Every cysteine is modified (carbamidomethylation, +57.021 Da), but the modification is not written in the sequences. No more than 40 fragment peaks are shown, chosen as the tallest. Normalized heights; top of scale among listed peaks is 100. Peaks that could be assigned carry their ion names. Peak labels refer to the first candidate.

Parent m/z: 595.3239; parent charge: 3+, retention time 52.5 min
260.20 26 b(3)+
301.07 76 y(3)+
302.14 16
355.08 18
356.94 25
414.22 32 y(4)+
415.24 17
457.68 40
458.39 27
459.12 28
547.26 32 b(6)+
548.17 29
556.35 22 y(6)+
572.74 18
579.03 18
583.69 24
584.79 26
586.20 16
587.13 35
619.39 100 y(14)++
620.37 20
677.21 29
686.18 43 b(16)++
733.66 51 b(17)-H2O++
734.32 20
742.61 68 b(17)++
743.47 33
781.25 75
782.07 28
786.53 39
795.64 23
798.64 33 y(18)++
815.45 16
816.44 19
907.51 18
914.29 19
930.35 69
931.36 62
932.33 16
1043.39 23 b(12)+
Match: STASSIPGLSAANAAALPGK (0.90)
Modified residues: none; Formula: C76H130N22O27; Calculated mass: 1782.9476 Da; Matched intensity: 38%; Bond coverage: 7 of 19; Measured neutral mass: 1782.950 Da; Residues whose order the peaks leave open: S1-T2, S4-I6, P7-A12, N13-A14, P18-K20

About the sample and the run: Peptides were produced with trypsin as the protease. MS2 fragmentation method: CID. Fragment masses are of low resolution, good to about 0.5 m/z.